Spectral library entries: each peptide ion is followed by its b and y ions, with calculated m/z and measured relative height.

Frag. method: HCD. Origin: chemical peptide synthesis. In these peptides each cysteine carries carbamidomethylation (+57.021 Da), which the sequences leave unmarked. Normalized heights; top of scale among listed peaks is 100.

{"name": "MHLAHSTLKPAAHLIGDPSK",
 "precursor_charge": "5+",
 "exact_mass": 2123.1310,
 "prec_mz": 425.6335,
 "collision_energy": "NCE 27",
 "mz": [147.113, 166.102, 223.616, 234.145, 269.107, 295.647, 308.669, 331.198, 339.163, 340.520, 365.211, 369.205, 372.871, 382.191, 389.687, 420.229, 433.740, 446.225, 446.229, 453.228, 465.915, 469.259, 483.280, 503.246, 503.610, 504.777, 510.276, 512.291, 541.305, 553.304, 557.977, 560.312, 581.656, 590.287, 594.321, 598.654, 616.330, 619.351, 629.840, 677.319, 698.369, 729.414, 754.911, 778.366, 836.462, 866.473, 891.451, 937.510, 1008.547, 1105.600],
 "i": [13, 4, 1, 12, 24, 9, 2, 100, 3, 1, 1, 11, 1, 7, 8, 1, 1, 5, 5, 4, 43, 2, 1, 47, 17, 4, 4, 3, 2, 24, 1, 2, 2, 3, 1, 14, 20, 1, 3, 1, 14, 5, 1, 2, 1, 1, 3, 1, 1, 1],
 "label": ["y1", "y3 2+", "y4 2+", "y2", "b2", "b5 2+", "y6 2+", "y3", "b6 2+", "b9 3+", "y7 2+", "y11 3+", "b10 3+", "b3", "b7 2+", "b12 3+", "y8 2+", "y4", "b8 2+", "b4", "b13 3+", "y9 2+", "y14 3+", "y5", "b14 3+", "y10 2+", "b9 2+", "y15 3+", "b15 3+", "y11 2+", "y16 3+", "b16 3+", "y17 3+", "b5", "b11 2+", "b17 3+", "y6", "y18 3+", "b12 2+", "b6", "b13 2+", "y7", "b14 2+", "b7", "y16 2+", "y8", "b8", "y9", "y10", "y11"]}

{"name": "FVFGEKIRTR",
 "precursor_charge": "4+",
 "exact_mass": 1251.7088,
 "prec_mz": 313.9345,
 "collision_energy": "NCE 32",
 "mz": [175.119, 216.638, 273.180, 276.167, 337.227, 401.748, 430.259, 432.268, 503.793, 545.352],
 "i": [54, 2, 7, 11, 30, 8, 100, 5, 63, 6],
 "label": ["y1", "y3 2+", "y4 2+", "y2", "y5 2+", "y6 2+", "y7 2+", "y3", "y8 2+", "y4"]}

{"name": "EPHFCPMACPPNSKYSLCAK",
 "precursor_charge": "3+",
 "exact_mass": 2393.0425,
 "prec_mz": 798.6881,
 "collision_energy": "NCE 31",
 "mz": [147.113, 364.162, 378.181, 491.265, 578.297, 584.295, 632.821, 741.360, 862.402, 942.417, 952.400, 956.487, 970.391, 1070.530, 1130.422, 1167.583, 1264.635],
 "i": [13, 8, 10, 7, 8, 18, 100, 17, 19, 13, 20, 12, 8, 9, 13, 22, 47],
 "label": ["y1", "b3", "y3", "y4", "y5", "y10 2+", "y11 2+", "y6", "y15 2+", "y16 2+", "b16 2+", "y8", "b8", "y9", "b9", "y10", "y11"]}

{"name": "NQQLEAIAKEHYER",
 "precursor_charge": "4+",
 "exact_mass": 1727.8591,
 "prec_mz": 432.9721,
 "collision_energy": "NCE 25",
 "mz": [175.119, 243.109, 302.646, 304.162, 311.491, 349.186, 367.167, 371.167, 372.865, 415.879, 431.214, 453.574, 466.733, 467.225, 484.251, 496.260, 523.275, 558.793, 604.284, 613.294, 623.315, 679.857, 684.331, 733.326, 861.421, 932.458],
 "i": [5, 21, 2, 5, 5, 12, 3, 17, 22, 17, 17, 51, 100, 53, 20, 14, 47, 81, 12, 8, 39, 13, 6, 17, 2, 3],
 "label": ["y1", "b2", "y4 2+", "y2", "y7 3+", "y8 3+", "y5 2+", "b3", "y9 3+", "y10 3+", "y6 2+", "y11 3+", "y7 2+", "y3", "b4", "y12 3+", "y8 2+", "y9 2+", "y4", "b5", "y10 2+", "y11 2+", "b6", "y5", "y6", "y7"]}

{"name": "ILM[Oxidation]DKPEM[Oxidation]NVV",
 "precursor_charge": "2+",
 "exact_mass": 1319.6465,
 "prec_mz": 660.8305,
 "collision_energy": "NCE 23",
 "mz": [118.086, 217.155, 227.175, 331.198, 374.211, 478.233, 495.735, 547.746, 552.757, 602.291, 604.289, 617.333, 704.328, 832.423, 843.428, 947.450, 990.463, 1094.486, 1104.506, 1203.575, 1207.570],
 "i": [1, 5, 17, 2, 8, 1, 3, 5, 59, 100, 9, 7, 6, 3, 3, 11, 8, 26, 14, 2, 2],
 "label": ["y1", "y2", "b2", "y3", "b3", "y4", "b8 2+", "y9 2+", "b9 2+", "b10 2+", "y10 2+", "b5", "y6", "y7", "b7", "y8", "b8", "y9", "b9", "b10", "y10"]}

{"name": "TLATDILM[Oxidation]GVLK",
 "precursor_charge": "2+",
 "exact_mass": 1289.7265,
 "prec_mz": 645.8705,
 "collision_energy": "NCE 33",
 "mz": [147.113, 215.139, 260.197, 286.176, 359.265, 387.224, 395.249, 416.287, 502.251, 503.286, 538.805, 563.322, 595.347, 615.335, 676.406, 789.490, 904.517, 1005.565, 1076.602, 1189.686],
 "i": [7, 100, 12, 22, 2, 3, 1, 14, 4, 2, 1, 16, 1, 2, 26, 16, 25, 38, 70, 1],
 "label": ["y1", "b2", "y2", "b3", "y3", "b4", "y7 2+", "y4", "b5", "y9 2+", "y10 2+", "y5", "y11 2+", "b6", "y6", "y7", "y8", "y9", "y10", "y11"]}

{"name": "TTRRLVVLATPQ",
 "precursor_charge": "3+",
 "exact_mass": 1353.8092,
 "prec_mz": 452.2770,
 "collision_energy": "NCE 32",
 "mz": [147.076, 203.103, 244.129, 258.156, 314.698, 345.177, 359.204, 364.232, 413.767, 470.309, 505.827, 556.351, 604.877, 727.457, 826.526, 939.610, 1010.647],
 "i": [24, 1, 74, 2, 1, 1, 1, 2, 12, 39, 79, 100, 1, 1, 1, 1, 2],
 "label": ["y1", "b2", "y2", "b4 2+", "b5 2+", "y3", "b3", "b6 2+", "b7 2+", "b8 2+", "b9 2+", "b10 2+", "b11 2+", "b6", "b7", "b8", "b9"]}

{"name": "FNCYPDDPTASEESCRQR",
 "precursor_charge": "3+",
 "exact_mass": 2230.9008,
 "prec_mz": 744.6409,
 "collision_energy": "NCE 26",
 "mz": [175.119, 262.119, 422.149, 482.717, 585.213, 660.802, 718.315, 775.829, 824.355, 905.887, 985.902, 1042.923],
 "i": [2, 12, 14, 1, 3, 36, 14, 4, 100, 19, 21, 1],
 "label": ["y1", "b2", "b3", "y7 2+", "b4", "y11 2+", "y12 2+", "y13 2+", "y14 2+", "y15 2+", "y16 2+", "y17 2+"]}

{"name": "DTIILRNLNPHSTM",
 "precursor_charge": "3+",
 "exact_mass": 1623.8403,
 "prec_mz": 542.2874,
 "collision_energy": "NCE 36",
 "mz": [150.058, 217.082, 251.106, 286.628, 330.166, 338.138, 443.250, 470.285, 475.197, 535.264, 572.250, 591.806, 644.362, 648.348, 686.293, 687.878, 704.890, 712.435, 826.478, 913.420, 939.562, 1053.605, 1069.521, 1182.605],
 "i": [66, 100, 12, 1, 24, 5, 4, 1, 22, 10, 53, 55, 1, 88, 5, 4, 42, 1, 5, 1, 2, 2, 1, 1],
 "label": ["y1", "b2", "y2", "y5 2+", "b3", "y3", "b4", "b8 2+", "y4", "y9 2+", "y5", "y10 2+", "b11 2+", "y11 2+", "y6", "b12 2+", "y12 2+", "b6", "b7", "y8", "b8", "b9", "y9", "y10"]}

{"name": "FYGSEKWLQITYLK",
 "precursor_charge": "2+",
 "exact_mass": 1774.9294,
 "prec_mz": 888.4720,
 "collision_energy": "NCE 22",
 "mz": [147.113, 260.197, 311.139, 368.160, 423.260, 455.193, 524.308, 570.280, 584.235, 596.858, 637.392, 661.379, 677.346, 704.895, 712.330, 733.406, 758.877, 765.451, 814.938, 815.419, 878.535, 898.409, 1011.493, 1064.614, 1139.552, 1192.709, 1252.636, 1321.751, 1353.684, 1408.783, 1465.805, 1516.747, 1629.831],
 "i": [40, 64, 24, 13, 49, 10, 61, 3, 37, 4, 27, 4, 25, 21, 45, 100, 19, 35, 43, 44, 52, 38, 24, 86, 16, 29, 28, 10, 17, 4, 20, 18, 17],
 "label": ["y1", "y2", "b2", "b3", "y3", "b4", "y4", "b9 2+", "b5", "y9 2+", "y5", "y10 2+", "b11 2+", "y11 2+", "b6", "y12 2+", "b12 2+", "y6", "y13 2+", "b13 2+", "y7", "b7", "b8", "y8", "b9", "y9", "b10", "y10", "b11", "y11", "y12", "b12", "b13"]}